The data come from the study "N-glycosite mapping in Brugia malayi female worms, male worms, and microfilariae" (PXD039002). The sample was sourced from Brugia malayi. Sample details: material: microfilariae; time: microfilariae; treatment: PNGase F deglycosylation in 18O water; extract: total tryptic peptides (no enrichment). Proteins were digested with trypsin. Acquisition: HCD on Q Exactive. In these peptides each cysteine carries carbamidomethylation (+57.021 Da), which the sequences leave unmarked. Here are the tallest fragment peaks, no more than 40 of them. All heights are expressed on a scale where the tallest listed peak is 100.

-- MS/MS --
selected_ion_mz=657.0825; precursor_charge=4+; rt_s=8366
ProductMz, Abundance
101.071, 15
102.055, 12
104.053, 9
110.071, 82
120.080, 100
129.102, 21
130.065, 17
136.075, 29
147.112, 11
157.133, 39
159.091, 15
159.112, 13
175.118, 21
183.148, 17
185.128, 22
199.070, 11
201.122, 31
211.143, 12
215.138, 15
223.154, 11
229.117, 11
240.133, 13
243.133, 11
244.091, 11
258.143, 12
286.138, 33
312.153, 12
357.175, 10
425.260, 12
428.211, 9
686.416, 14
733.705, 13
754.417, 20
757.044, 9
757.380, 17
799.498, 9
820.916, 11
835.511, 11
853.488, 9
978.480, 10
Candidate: GDLAAIESVEGPHHMDIVSLEHIR [highly likely]
Chemical formula: C113H181N33O37S; Precursor mass error: -0.3 ppm; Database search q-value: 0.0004
Assignments: {"102.055": "imm E", "104.053": "imm M", "110.071": "imm H", "175.118": "y1", "258.143": "a3", "286.138": "b3", "357.175": "b4", "425.260": "y3", "428.211": "b5", "754.417": "y6", "757.044": "y20³⁺", "757.380": "y20³⁺ 13C", "820.916": "y14²⁺", "853.488": "y7", "978.480": "y17²⁺"}